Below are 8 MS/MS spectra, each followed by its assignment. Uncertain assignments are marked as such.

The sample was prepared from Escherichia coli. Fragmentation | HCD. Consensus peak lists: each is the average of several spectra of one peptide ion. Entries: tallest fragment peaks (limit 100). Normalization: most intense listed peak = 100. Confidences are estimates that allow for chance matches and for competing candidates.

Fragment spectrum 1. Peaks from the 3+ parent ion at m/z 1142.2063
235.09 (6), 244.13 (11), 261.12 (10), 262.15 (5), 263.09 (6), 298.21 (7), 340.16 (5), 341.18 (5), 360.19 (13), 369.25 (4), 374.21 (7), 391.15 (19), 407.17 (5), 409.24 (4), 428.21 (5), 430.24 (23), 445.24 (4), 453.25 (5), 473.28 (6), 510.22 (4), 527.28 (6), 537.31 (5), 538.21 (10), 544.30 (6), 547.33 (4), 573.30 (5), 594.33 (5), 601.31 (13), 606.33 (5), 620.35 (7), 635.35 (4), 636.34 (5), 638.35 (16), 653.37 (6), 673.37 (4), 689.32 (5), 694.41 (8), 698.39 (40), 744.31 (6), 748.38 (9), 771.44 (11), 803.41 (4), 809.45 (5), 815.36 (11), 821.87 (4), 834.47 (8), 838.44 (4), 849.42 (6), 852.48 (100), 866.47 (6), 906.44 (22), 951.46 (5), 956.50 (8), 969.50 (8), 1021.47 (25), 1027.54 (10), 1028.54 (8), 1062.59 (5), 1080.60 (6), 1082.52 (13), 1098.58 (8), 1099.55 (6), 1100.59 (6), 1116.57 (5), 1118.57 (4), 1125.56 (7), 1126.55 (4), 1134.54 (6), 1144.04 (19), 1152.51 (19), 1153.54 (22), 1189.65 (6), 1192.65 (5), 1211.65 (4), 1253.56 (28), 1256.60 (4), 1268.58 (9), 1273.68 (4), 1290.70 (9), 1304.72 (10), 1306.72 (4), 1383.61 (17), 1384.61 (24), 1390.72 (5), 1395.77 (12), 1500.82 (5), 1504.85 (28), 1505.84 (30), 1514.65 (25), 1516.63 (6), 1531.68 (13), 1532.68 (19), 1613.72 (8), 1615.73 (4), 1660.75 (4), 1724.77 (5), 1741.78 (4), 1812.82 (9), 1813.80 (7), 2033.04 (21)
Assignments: b_2 = 261.12, y_4-H2O = 538.21, y_6 = 744.31, y_7 = 815.36, y_10 = 1082.52, y_11 = 1153.54, y_12 = 1268.58, y_25-NH3(2+) = 1383.61
Top hit: M(ox)LHPM(ox)ETPRVPYIAQVM(ox)NDAPAVASTDYMK
Confidence: 60%

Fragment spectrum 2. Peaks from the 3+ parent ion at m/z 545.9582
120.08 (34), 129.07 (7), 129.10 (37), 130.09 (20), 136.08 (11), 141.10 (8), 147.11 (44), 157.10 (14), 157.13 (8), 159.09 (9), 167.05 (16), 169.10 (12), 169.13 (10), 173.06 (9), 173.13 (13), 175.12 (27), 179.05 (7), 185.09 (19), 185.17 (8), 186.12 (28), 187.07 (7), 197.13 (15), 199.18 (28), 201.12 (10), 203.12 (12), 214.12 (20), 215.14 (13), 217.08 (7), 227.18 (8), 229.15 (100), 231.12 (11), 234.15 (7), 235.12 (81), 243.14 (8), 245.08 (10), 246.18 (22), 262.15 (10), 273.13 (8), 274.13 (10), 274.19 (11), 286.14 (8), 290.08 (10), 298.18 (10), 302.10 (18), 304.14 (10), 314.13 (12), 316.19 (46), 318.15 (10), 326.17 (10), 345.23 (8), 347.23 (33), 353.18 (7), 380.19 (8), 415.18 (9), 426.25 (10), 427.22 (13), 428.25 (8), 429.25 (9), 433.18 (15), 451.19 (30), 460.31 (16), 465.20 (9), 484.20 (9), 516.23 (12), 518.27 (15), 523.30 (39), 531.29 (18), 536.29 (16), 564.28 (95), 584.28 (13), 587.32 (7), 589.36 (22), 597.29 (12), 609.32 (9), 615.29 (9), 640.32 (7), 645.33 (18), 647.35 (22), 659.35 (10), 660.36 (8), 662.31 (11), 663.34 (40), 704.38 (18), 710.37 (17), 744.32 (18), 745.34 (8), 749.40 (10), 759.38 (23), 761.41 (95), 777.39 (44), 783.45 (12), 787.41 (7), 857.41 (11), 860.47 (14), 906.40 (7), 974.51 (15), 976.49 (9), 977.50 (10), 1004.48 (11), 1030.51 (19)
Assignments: immonium W = 159.09, y_1 = 175.12, a_2 = 199.18, b_2 = 227.18, y_2 = 274.19, y_3 = 345.23, y_5 = 531.29, y_10(2+) = 584.28, y_6 = 659.35, y_7 = 787.41, y_9 = 1030.51
Top hit: LLLEHGWQQGEAVR
Confidence: 90%
Intensity explained: 9%
Backbone bonds with an ion: 9 of 13
Taxon: Escherichia coli

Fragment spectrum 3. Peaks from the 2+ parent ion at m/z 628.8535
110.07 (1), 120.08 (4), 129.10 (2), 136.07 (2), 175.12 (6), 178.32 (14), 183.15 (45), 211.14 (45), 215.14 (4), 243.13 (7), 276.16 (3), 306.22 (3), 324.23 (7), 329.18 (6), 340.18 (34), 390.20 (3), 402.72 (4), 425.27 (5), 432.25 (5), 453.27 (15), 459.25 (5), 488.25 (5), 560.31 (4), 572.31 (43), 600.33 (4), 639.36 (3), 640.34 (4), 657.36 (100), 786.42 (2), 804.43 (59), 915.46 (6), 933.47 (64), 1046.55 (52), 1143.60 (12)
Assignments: immonium F = 120.08, y_1 = 175.12, a_2 = 183.15, b_2 = 211.14, internal LE-CO = 215.14, internal LE = 243.13, y_2 = 276.16, b_3-H2O = 306.22, b_3 = 324.23, y_6(2+) = 329.18, internal PLE = 340.18, internal LEF = 390.20, y_7(2+) = 402.72, a_4 = 425.27, y_4 = 432.25, b_4 = 453.27, y_5 = 560.31, y_10(2+) = 572.31, b_5 = 600.33, y_6-H2O = 639.36, y_6-NH3 = 640.34, y_6 = 657.36, y_7-H2O = 786.42, y_7 = 804.43, y_8-H2O = 915.46, y_8 = 933.47, y_9 = 1046.55, y_10 = 1143.60
Top hit: LPLEFPQGVTR
Confidence: 99%
Intensity explained: 95%
Backbone bonds with an ion: 9 of 10
Taxon: Escherichia coli

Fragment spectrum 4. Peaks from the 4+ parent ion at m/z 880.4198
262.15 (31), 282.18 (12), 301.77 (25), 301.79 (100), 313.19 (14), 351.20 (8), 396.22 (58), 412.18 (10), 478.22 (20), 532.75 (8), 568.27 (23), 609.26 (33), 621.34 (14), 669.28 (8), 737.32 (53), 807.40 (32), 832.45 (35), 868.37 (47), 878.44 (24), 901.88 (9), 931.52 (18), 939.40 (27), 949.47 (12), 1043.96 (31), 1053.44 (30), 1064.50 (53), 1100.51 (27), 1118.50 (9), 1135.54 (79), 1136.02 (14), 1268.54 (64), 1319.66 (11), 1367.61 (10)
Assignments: y_2 = 262.15, b_3 = 282.18, b_4 = 396.22, internal PQAD = 412.18, y_4 = 478.22, y_5 = 609.26, b_6 = 621.34, y_6 = 737.32, b_8 = 807.40, y_7 = 868.37, b_9 = 878.44, y_8 = 939.40, b_10 = 949.47, y_18(2+) = 1043.96, y_9 = 1053.44, b_11 = 1064.50, y_19(2+) = 1100.51, b_12 = 1135.54, y_20(2+) = 1136.02, y_11 = 1268.54, b_14 = 1319.66, y_12 = 1367.61
Top hit: LPANPQADAADALAIAITHC(cam)HVSQNAMQMSESR
Confidence: 95%
Intensity explained: 73%
Backbone bonds with an ion: 20 of 32
Taxon: Escherichia coli

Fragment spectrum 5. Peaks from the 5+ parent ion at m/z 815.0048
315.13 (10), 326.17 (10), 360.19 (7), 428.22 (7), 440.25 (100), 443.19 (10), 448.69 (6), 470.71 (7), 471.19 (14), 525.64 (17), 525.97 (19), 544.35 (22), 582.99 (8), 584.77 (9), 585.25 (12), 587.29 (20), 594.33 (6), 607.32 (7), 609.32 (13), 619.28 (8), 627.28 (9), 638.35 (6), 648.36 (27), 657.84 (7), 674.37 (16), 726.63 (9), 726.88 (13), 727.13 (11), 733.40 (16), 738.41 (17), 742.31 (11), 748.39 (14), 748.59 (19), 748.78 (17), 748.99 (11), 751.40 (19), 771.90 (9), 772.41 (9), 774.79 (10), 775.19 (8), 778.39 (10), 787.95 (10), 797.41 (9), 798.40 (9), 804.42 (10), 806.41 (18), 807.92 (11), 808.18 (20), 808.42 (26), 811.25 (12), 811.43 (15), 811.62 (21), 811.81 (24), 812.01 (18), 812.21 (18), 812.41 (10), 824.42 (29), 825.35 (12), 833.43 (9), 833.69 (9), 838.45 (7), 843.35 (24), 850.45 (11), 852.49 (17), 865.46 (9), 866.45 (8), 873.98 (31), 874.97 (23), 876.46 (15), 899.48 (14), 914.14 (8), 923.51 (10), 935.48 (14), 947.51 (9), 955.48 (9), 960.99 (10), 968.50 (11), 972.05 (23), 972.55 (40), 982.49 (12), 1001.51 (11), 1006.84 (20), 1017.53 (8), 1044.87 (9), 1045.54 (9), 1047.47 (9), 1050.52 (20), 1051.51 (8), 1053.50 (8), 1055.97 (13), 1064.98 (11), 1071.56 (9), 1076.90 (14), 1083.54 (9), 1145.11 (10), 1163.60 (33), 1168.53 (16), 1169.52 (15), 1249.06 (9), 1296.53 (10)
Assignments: internal PID = 326.17, a_4 = 443.19, b_9(2+) = 470.71, b_4 = 471.19, y_14(3+) = 525.64, y_14(3+) M+1 = 525.97, y_16(3+) = 582.99, b_11(2+) = 584.77, b_6 = 627.28, y_18(3+) = 648.36, y_12(2+) = 674.37, y_13(2+) = 738.41, b_7 = 742.31, y_35(5+) = 748.39, y_35(5+) M+1 = 748.59, y_35(5+) M+2 = 748.78, y_35(5+) M+3 = 748.99, y_14(2+) = 787.95, parent-NH3(5+) = 811.62, parent-NH3(5+) M+1 = 811.81, parent-NH3(5+) M+2 = 812.01, parent-NH3(5+) M+3 = 812.21, b_8-H2O = 825.35, y_7-NH3 = 833.43, y_24(3+) = 838.45, b_8 = 843.35, y_7 = 850.45, y_16-NH3(2+) = 865.46, y_16(2+) = 873.98, y_25(3+) = 876.46, y_26(3+) = 914.14, y_17(2+) = 923.51, y_27(3+) = 968.50, y_18(2+) = 972.05, y_18(2+) M+1 = 972.55, y_28(3+) = 1006.84, y_9-NH3 = 1017.53, b_10 = 1053.50, b_20-H2O(2+) = 1055.97, b_20(2+) = 1064.98, y_30(3+) = 1076.90, y_22(2+) = 1145.11, b_11 = 1168.53, b_11 M+1 = 1169.52, b_24(2+) = 1249.06
Top hit: MAMHGVDTPIDYLNSHGTSTPVGDVKELAAIREVFGDK
Confidence: 90%
Intensity explained: 46%
Backbone bonds with an ion: 19 of 37
Taxon: Escherichia coli

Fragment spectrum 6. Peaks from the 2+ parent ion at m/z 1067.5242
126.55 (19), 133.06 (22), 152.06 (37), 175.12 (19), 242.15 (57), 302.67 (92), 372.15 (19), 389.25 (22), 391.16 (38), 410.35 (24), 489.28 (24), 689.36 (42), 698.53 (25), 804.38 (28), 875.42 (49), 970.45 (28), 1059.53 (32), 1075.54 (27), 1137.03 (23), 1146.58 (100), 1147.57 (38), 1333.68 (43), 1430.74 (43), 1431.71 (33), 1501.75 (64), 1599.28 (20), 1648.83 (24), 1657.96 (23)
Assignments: y_1 = 175.12, b_2 = 242.15, y_4 = 489.28, y_6 = 689.36, y_7 = 804.38, b_9-H2O = 970.45, y_10 = 1059.53, b_11 = 1146.58, b_11 M+1 = 1147.57, y_14 = 1430.74, y_15 = 1501.75, y_16 = 1648.83
Top hit: LQN(deam)EFAGNISALADAENISR
Confidence: 99%
Intensity explained: 49%
Backbone bonds with an ion: 10 of 19
Taxon: Escherichia coli

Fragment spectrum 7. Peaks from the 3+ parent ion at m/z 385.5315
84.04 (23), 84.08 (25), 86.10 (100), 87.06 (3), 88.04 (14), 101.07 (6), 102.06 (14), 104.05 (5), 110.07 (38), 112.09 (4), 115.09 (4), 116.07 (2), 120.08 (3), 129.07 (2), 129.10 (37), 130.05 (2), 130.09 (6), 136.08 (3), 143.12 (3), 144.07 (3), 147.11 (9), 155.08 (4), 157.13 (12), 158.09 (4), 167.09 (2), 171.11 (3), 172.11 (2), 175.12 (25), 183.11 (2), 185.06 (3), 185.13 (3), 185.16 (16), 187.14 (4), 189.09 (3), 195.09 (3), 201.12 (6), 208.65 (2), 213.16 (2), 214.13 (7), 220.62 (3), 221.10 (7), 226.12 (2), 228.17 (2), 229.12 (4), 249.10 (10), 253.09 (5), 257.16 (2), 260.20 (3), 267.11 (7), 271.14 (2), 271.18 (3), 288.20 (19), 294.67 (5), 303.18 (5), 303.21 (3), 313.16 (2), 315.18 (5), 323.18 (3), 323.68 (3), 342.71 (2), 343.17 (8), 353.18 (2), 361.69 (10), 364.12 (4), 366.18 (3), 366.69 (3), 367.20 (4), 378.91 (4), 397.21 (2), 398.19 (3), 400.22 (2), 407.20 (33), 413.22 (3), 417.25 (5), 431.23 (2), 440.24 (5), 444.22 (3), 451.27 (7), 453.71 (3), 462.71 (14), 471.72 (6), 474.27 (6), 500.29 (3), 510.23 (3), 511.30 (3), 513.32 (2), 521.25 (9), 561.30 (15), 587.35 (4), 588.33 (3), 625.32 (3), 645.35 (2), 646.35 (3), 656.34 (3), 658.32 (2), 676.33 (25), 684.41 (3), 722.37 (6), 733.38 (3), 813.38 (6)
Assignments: immonium E-H2O = 84.04, immonium L/I = 86.10, immonium D = 88.04, immonium E = 102.06, immonium H = 110.07, immonium R-NH3 = 112.09, y_1-NH3 = 158.09, y_1 = 175.12, a_2 = 185.16, internal VE-CO = 201.12, b_2 = 213.16, internal VE = 229.12, internal EH-H2O = 249.10, internal HD = 253.09, internal EH = 267.11, y_2-NH3 = 271.18, y_2 = 288.20, internal VEH = 366.18, y_7-H2O(2+) = 398.19, y_3-NH3 = 400.22, y_7(2+) = 407.20, y_3 = 417.25, y_8-H2O(2+) = 462.71, y_8(2+) = 471.72, y_4 = 474.27, y_9(2+) = 521.25, y_5 = 561.30, y_6-H2O = 658.32, y_6 = 676.33, y_7 = 813.38
Top hit: LVEHDSGEIR
Confidence: 99%
Intensity explained: 58%
Backbone bonds with an ion: 9 of 9
Taxon: Escherichia coli

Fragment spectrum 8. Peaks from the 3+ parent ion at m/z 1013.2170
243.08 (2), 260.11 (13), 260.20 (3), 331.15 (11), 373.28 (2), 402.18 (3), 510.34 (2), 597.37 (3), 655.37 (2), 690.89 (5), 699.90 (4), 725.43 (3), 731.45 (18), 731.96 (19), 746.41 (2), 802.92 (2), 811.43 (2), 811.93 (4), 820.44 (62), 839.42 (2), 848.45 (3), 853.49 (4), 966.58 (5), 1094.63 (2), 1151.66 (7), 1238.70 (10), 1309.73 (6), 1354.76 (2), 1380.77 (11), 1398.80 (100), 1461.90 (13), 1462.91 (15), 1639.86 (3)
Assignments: internal MQ = 260.11, y_2 = 260.20, internal MQA = 331.15, y_3 = 373.28, internal MQAA = 402.18, y_4 = 510.34, y_5 = 597.37, y_12(2+) = 655.37, y_13(2+) = 690.89, b_11(2+) = 699.90, y_6 = 725.43, y_14-NH3(2+) = 746.41, y_15-H2O(2+) = 811.43, y_15-NH3(2+) = 811.93, y_15(2+) = 820.44, y_7 = 853.49, y_8 = 966.58, y_9 = 1094.63, y_10 = 1151.66, y_11 = 1238.70, y_12 = 1309.73, y_13 = 1380.77, b_11 = 1398.80, y_15 = 1639.86
Top hit: LN(deam)LLREQFNLRMQAASGQLQQSHLLK
Confidence: 60%
Could also be: LNLLREQFN(deam)LRMQAASGQLQQSHLLK (25%); LNLLREQFNLR(cit)MQAASGQLQQSHLLK (10%)
Taxon: Escherichia coli